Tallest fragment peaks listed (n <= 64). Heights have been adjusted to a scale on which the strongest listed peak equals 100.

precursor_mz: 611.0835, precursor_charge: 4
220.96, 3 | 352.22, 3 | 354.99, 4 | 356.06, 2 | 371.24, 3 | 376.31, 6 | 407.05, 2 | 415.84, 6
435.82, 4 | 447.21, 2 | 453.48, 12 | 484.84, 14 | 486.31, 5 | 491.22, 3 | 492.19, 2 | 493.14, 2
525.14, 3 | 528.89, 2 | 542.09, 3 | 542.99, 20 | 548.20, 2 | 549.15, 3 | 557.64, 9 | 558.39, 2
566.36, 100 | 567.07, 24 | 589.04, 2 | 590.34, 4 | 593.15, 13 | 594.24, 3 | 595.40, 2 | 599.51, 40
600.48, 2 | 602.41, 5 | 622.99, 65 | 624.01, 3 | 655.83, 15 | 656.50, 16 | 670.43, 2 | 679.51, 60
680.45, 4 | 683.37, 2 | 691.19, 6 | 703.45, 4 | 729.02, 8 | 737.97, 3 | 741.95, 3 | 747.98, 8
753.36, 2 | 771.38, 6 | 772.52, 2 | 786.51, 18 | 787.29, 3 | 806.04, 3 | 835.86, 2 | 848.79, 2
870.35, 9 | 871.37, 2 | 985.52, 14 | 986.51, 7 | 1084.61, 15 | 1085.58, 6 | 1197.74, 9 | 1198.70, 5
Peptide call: VTGLTEGLVDVILYHQPDDK[TMT6plex]
Assignment confidence: 99%
Runners-up: none close
PTMs: a TMT 6/10/11-plex tag on K20; Molecular formula: C107[13C]4H178N25[15N]O35; Theoretical neutral mass: 2440.3052 Da; Protein match: Isoform 2 of Heterogeneous nuclear ribonucleoprotein R (HNRNPR, O43390-2); Position in protein: 269-288; Species: Homo sapiens; Precursor neutral mass: 2440.305 Da
Annotation: 376.31 is y1+; 491.22 is y2+; 703.45 is y4+; 352.22 is y4++; 566.36 is y7++; 622.99 is y8++; 679.51 is y9++; 786.51 is y11++; 557.64 is y12+++; 371.24 is b4+; 771.38 is b8+; 1084.61 is b11+; 542.99 is b11++; 1197.74 is b12+; 599.51 is b12++; 655.83 is b13++; 806.04 is b15++; 753.36 is b8-H2O+; 729.02 is y10++ or y17+++; 870.35 is b16++ or b9+; 985.52 is b10+ or y15++; 772.52 is b8+ iso1; 1085.58 is b11+ iso1; 1198.70 is b12+ iso1

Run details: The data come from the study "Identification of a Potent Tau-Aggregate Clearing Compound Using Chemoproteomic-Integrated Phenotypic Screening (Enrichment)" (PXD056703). The sample comes from Homo sapiens. Sample details: strain: SH-SY5Y; material: cell lysate; extract: streptavidin enrichment of probe-labelled proteins. Proteolytic enzyme: trypsin. The measurements used Orbitrap Fusion Lumos as the mass spectrometer and CID for fragmentation. Fragment tolerance: 0.5 m/z.